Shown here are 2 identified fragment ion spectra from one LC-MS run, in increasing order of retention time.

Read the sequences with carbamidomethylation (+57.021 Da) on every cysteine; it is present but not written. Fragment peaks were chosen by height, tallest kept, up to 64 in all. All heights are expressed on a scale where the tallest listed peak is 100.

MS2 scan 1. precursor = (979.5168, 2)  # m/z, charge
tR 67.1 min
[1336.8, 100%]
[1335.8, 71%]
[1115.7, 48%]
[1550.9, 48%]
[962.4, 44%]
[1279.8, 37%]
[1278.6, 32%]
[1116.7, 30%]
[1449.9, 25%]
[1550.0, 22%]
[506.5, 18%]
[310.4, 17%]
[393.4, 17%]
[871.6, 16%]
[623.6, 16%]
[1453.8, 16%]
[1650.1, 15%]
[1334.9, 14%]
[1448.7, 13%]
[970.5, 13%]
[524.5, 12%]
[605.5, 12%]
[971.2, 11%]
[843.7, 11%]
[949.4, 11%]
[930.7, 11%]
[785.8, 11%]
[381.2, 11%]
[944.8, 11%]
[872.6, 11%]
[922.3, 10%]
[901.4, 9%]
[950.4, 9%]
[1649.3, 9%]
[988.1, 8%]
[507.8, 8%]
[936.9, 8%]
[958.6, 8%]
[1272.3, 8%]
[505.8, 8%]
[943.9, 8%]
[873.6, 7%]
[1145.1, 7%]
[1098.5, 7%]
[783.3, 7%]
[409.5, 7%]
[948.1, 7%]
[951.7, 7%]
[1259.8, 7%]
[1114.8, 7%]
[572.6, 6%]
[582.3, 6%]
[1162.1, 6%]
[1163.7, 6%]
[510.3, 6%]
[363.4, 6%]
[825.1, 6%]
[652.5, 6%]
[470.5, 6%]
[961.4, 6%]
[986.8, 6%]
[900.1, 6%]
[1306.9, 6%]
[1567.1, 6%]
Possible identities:
#1 VPLVTLGYEN(deam)SYDIFVK	0.85
#2 anything else	0.15
Peak assignments:
[1336.8, 100%] ?
[1335.8, 71%] y11
[1115.7, 48%] y9
[1550.9, 48%] ?
[962.4, 44%] ?
[1279.8, 37%] ?
[1278.6, 32%] y10
[1116.7, 30%] y9 isotope
[1449.9, 25%] ?
[1550.0, 22%] y13
[506.5, 18%] y4
[310.4, 17%] b3
[393.4, 17%] y3
[871.6, 16%] y7
[623.6, 16%] b6
[1453.8, 16%] ?
[1650.1, 15%] ?
[1334.9, 14%] ?
[1448.7, 13%] y12
[970.5, 13%] p-H2O²⁺
[524.5, 12%] ?
[605.5, 12%] b6-H2O
[971.2, 11%] ?
[843.7, 11%] b8
[949.4, 11%] ?
[930.7, 11%] ?
[785.8, 11%] ?
[381.2, 11%] ?
[944.8, 11%] ?
[872.6, 11%] y7 isotope
[922.3, 10%] ?
[901.4, 9%] ?
[950.4, 9%] ?
[1649.3, 9%] ?
[988.1, 8%] ?
[507.8, 8%] ?
[936.9, 8%] ?
[958.6, 8%] ?
[1272.3, 8%] ?
[505.8, 8%] ?
[943.9, 8%] ?
[873.6, 7%] ?
[1145.1, 7%] ?
[1098.5, 7%] ?
[783.3, 7%] ?
[409.5, 7%] b4
[948.1, 7%] ?
[951.7, 7%] ?
[1259.8, 7%] ?
[1114.8, 7%] ?
[572.6, 6%] ?
[582.3, 6%] ?
[1162.1, 6%] ?
[1163.7, 6%] ?
[510.3, 6%] b5
[363.4, 6%] ?
[825.1, 6%] y14²⁺
[652.5, 6%] a7
[470.5, 6%] ?
[961.4, 6%] ?
[986.8, 6%] y8
[900.1, 6%] ?
[1306.9, 6%] ?
[1567.1, 6%] ?

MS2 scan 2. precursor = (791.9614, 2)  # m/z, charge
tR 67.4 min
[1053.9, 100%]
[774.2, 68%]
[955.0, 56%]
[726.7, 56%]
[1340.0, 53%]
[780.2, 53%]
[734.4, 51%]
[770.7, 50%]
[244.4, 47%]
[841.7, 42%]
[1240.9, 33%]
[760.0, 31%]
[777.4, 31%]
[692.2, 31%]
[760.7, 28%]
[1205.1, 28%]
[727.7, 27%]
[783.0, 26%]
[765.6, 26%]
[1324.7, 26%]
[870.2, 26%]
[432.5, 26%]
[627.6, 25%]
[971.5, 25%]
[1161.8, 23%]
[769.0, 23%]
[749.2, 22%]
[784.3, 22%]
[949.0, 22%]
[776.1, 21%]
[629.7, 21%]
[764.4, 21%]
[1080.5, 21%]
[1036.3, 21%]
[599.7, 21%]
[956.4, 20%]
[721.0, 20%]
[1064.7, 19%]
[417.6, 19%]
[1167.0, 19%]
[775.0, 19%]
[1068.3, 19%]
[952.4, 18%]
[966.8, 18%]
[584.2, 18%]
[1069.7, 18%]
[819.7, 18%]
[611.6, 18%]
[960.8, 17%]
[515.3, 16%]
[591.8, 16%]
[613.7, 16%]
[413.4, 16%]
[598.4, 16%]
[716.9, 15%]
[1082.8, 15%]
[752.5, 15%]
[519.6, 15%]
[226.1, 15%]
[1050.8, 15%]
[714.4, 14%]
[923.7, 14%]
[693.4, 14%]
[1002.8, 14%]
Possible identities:
#1 SLTDIVIDINRVPK	0.99
Peak assignments:
[1053.9, 100%] y9
[774.2, 68%] ?
[955.0, 56%] y8
[726.7, 56%] y6
[1340.0, 53%] b12
[780.2, 53%] ?
[734.4, 51%] ?
[770.7, 50%] ?
[244.4, 47%] y2
[841.7, 42%] y7
[1240.9, 33%] b11
[760.0, 31%] ?
[777.4, 31%] ?
[692.2, 31%] y12²⁺
[760.7, 28%] ?
[1205.1, 28%] ?
[727.7, 27%] y6 isotope
[783.0, 26%] ?
[765.6, 26%] ?
[1324.7, 26%] ?
[870.2, 26%] ?
[432.5, 26%] ?
[627.6, 25%] ?
[971.5, 25%] ?
[1161.8, 23%] ?
[769.0, 23%] ?
[749.2, 22%] ?
[784.3, 22%] ?
[949.0, 22%] ?
[776.1, 21%] ?
[629.7, 21%] b6
[764.4, 21%] ?
[1080.5, 21%] ?
[1036.3, 21%] ?
[599.7, 21%] ?
[956.4, 20%] ?
[721.0, 20%] ?
[1064.7, 19%] ?
[417.6, 19%] ?
[1167.0, 19%] y10
[775.0, 19%] ?
[1068.3, 19%] ?
[952.4, 18%] ?
[966.8, 18%] ?
[584.2, 18%] y10²⁺
[1069.7, 18%] ?
[819.7, 18%] ?
[611.6, 18%] b6-H2O
[960.8, 17%] ?
[515.3, 16%] ?
[591.8, 16%] ?
[613.7, 16%] y5
[413.4, 16%] ?
[598.4, 16%] ?
[716.9, 15%] ?
[1082.8, 15%] ?
[752.5, 15%] ?
[519.6, 15%] ?
[226.1, 15%] ?
[1050.8, 15%] ?
[714.4, 14%] ?
[923.7, 14%] ?
[693.4, 14%] ?
[1002.8, 14%] ?

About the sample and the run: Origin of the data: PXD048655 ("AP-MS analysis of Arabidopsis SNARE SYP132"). The sample was taken from Arabidopsis thaliana. Experimental condition: material: plasma membrane fraction, GFP-trap co-immunoprecipitate. Digestion enzyme: trypsin. How were the spectra acquired? On LTQ Orbitrap Elite, using CID. Fragment masses are of low resolution, good to about 0.5 m/z.